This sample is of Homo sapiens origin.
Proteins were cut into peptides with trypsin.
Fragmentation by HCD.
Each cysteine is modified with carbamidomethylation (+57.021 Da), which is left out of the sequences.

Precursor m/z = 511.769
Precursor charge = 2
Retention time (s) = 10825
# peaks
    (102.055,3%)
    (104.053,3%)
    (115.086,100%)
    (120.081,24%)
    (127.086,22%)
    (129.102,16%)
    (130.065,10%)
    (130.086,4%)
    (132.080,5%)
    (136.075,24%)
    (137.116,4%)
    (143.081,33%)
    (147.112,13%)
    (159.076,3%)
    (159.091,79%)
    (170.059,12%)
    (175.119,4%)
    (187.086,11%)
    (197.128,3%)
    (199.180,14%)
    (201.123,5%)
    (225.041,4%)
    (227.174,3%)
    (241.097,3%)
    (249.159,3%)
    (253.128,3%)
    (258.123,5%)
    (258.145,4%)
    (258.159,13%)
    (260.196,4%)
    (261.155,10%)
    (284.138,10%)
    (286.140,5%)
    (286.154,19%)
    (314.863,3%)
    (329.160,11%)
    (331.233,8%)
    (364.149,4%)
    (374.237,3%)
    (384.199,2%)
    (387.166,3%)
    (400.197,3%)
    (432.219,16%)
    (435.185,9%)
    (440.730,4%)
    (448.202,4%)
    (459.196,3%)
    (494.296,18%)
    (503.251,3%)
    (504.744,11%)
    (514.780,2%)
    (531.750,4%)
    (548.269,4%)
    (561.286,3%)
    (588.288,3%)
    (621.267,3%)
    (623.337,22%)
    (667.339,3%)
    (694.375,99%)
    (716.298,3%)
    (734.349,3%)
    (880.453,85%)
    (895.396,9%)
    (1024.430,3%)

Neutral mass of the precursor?
In daltons, 1021.523, from (m/z − 1.00728) × 2.

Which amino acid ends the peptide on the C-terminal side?
K = lysine.

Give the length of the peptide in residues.
It has 8 residues.

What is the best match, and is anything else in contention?
(+43.01)-VWAEYALK [0.99]

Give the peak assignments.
{"immonium E": 102.055, "a1": 115.086, "y1-H2O": 129.102, "y1-NH3": 130.086, "immonium Y": 136.075, "b1": 143.081, "y1": 147.112, "immonium W": 159.091, "int WA": 258.123, "y2": 260.196, "b2": 329.160, "y3": 331.233, "int AEY": 364.149, "int WAE": 387.166, "b3": 400.197, "y7-NH3^2": 432.219, "int AEYA": 435.185, "y7^2": 440.730, "y4": 494.296, "precursor-NH3^2": 503.251, "y5": 623.337, "y6": 694.375, "y7": 880.453}

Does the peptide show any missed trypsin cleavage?
There are none.